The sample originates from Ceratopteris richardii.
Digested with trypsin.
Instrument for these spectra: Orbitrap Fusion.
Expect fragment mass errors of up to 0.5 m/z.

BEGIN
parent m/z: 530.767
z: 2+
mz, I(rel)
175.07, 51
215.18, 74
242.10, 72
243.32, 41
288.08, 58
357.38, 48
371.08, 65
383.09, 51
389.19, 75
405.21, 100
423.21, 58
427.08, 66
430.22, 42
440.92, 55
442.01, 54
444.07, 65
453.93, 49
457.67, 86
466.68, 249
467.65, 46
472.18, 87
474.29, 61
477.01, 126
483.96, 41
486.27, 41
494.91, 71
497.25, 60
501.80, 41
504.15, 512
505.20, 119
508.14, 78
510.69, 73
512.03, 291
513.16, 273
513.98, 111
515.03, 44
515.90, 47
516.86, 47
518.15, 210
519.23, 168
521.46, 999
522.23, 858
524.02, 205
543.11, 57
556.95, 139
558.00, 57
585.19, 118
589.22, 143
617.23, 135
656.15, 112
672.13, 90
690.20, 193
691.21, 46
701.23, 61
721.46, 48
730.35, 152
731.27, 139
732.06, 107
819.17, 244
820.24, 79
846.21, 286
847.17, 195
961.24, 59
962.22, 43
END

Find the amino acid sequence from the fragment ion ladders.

Precursor m/z = 530.767, charge = 2+, neutral mass = 1059.519 Da.

y-ion ladder, read starting at the C-terminus, from H2O plus a proton (19.018):
y1 175.07: +156.05 = R
y2 288.08: +113.01 = L/I
y3 389.19: +101.11 = T
y4 504.15: +114.96 = D
y5 617.23: +113.08 = L/I
y6 731.27: +114.04 = N
y7 846.21: +114.94 = D
MH+ - last y ion: 214.32 = a gap that fits D + V, or L/I + T (order open)

b ions in order from the N-terminus, measured from a proton (1.007):
b 444.07: +443.06 = a gap, not read here
b 672.13: +228.06 = a gap that fits D + L/I, or E + V, or M + P, or N + N (order open)
From: last b ion; to: whole peptide (MH+ - H2O); difference: 370.39 = a gap, not read here

From these steps alone: <214.32>DNLDTLR. L stands for leucine or isoleucine, which have the same mass.

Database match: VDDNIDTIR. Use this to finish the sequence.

- VD: calculated 214.095, observed 214.32
The whole peptide comes to 1059.520 Da, against 1059.519 measured.

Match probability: 99%
Peak labels: 175.07 y1 | 288.08 y2 | 389.19 y3 | 504.15 y4 | 617.23 y5 | 731.27 y6 | 846.21 y7 | 444.07 b4 | 672.13 b6 | 371.08 y3-H2O | 472.18 y8-H2O^2 | 427.08 b4-NH3 | 521.46 parent-H2O^2 | 505.20 y4 13C | 847.17 y7 13C